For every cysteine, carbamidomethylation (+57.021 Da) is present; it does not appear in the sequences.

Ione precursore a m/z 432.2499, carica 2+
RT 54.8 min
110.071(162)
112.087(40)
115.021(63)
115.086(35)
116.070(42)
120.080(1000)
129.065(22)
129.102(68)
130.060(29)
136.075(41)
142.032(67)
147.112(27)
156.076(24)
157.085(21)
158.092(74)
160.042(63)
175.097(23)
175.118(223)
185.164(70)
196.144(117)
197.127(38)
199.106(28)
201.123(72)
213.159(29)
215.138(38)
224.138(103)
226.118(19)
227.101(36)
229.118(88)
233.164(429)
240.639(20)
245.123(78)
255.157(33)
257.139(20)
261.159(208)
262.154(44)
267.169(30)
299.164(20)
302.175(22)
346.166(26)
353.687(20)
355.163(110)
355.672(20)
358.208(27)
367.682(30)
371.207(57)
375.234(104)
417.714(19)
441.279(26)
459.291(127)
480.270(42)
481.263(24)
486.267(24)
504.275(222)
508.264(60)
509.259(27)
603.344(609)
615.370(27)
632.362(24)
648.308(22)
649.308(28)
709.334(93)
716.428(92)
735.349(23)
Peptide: FLVELSR
Confidence: very strong
Mods: none
Molecular formula: C40H66N10O11
Monoisotopic mass: 862.4913 Da
Share of listed intensity explained: 63%
Protein match: Importin subunit beta-1 (KPNB1, Q14974)
Species: Homo sapiens
Specificity: one end was not made by the enzyme
Peak annotations:
110.071(162) "?"
112.087(40) "Imm-R-NH3"
115.021(63) "?"
115.086(35) "?"
116.070(42) "?"
120.080(1000) "Imm-F"
129.065(22) "?"
129.102(68) "?"
130.060(29) "?"
136.075(41) "?"
142.032(67) "?"
147.112(27) "?"
156.076(24) "?"
157.085(21) "?"
158.092(74) "y1-NH3"
160.042(63) "?"
175.097(23) "?"
175.118(223) "y1"
185.164(70) "int LV-CO"
196.144(117) "?"
197.127(38) "?"
199.106(28) "?"
201.123(72) "int LS"
213.159(29) "int LV"
215.138(38) "?"
224.138(103) "?"
226.118(19) "?"
227.101(36) "?"
229.118(88) "int VE"
233.164(429) "a2"
240.639(20) "?"
245.123(78) "y2-NH3"
255.157(33) "?"
257.139(20) "?"
261.159(208) "b2"
262.154(44) "?"
267.169(30) "?"
299.164(20) "?"
302.175(22) "y5 2+"
346.166(26) "?"
353.687(20) "?"
355.163(110) "?"
355.672(20) "?"
358.208(27) "y3-NH3"
367.682(30) "?"
371.207(57) "?"
375.234(104) "y3"
417.714(19) "?"
441.279(26) "?"
459.291(127) "?"
480.270(42) "?"
481.263(24) "?"
486.267(24) "y4-H2O"
504.275(222) "y4"
508.264(60) "?"
509.259(27) "?"
603.344(609) "y5"
615.370(27) "?"
632.362(24) "?"
648.308(22) "?"
649.308(28) "?"
709.334(93) "?"
716.428(92) "y6"
735.349(23) "?"

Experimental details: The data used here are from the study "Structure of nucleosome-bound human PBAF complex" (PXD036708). The sample comes from Homo sapiens. Recorded for this sample: strain: Expi293F; material: purified recombinant PBAF complex bound to acetylated nucleosome; treatment: DSS cross-linking with ADP-BeF3. The protease here was trypsin. Instrument: Q Exactive (fragmentation by HCD).